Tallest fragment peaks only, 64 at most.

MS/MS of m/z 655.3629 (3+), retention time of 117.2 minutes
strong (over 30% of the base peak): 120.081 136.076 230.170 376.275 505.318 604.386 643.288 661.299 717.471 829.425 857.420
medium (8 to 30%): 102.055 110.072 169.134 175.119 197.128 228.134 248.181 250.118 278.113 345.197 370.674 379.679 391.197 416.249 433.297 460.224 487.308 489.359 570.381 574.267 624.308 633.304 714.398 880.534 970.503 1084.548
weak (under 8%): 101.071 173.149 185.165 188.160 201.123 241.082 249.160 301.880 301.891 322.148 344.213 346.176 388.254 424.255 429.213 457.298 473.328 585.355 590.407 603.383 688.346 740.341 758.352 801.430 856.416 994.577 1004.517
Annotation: 604.386 (y3); 857.420 (b7); 376.275 (y1); 661.299 (b5); 230.170 (intact tag); 505.318 (y2); 643.288 (b5-H2O); 136.076 (Y immonium); 717.471 (y4); 829.425 (a7); 345.197 (b1); 1084.548 (b9); 228.134 (int(IN)); 970.503 (b8); 460.224 (b2); 250.118 (int(NY-CO)); 633.304 (a5); 169.134 (int(PV-CO)); 197.128 (int(PV)); 102.055 (E immonium); 574.267 (b4); 880.534 (y5); 391.197 (int(INY)); 278.113 (int(NY)); 487.308 (y2-H2O); 758.352 (b6); 994.577 (y6); 740.341 (b6-H2O); 424.255 (int(PVIN))
Putative IDs:
  (+229.16)-DDGGSPVINYIVEK(+229.16) - very high, 99%
Modified residues: a TMT 6/10/11-plex tag on the N-terminus and a TMT 6/10/11-plex tag on K14 | Formula: C82[13C]8H144N18[15N]2O28 | Mass error: +0.0 ppm | Cleavages seen: 12 of 13 | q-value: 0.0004 | Organism: Mus musculus | Precursor neutral mass: 1963.067 Da | Order not fixed by the main ion series: none

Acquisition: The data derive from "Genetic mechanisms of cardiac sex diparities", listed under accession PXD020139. Species: Mus musculus. Proteolysis: trypsin. Acquisition: HCD on Q Exactive HF.